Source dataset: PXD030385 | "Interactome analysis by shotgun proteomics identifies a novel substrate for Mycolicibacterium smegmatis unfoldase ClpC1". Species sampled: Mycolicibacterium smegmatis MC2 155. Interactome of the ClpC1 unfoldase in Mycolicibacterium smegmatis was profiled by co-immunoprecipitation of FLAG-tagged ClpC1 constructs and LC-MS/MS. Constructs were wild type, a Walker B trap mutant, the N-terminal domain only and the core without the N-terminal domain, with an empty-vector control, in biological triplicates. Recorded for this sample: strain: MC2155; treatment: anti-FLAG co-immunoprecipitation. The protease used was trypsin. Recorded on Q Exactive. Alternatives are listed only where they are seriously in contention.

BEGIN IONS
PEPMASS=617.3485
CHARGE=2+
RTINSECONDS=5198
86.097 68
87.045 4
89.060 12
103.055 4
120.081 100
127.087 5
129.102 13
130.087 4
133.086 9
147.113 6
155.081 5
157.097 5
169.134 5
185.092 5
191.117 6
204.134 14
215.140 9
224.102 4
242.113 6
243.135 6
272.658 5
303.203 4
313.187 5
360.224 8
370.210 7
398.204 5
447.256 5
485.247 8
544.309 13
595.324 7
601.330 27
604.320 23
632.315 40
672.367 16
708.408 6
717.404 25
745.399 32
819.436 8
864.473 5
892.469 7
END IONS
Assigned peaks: 147.113 [y1]; 595.324 [y5]; 708.408 [y6]; 243.135 [b2]; 129.102 [y1-H2O]; 130.087 [y1-NH3]; 215.140 [a2]; 86.097 [imm. L/I]; 120.081 [imm. F]
ID: IESPVIGPFFK
Posterior probability: 90%
Theoretical neutral mass: 1232.6805 Da
Share of listed intensity explained: 40%
Cleavages seen: 4 of 10
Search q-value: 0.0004
Neutral mass: 1232.682 Da
Residues the ladder does not order: I1-E2, S3-V5, G7-F10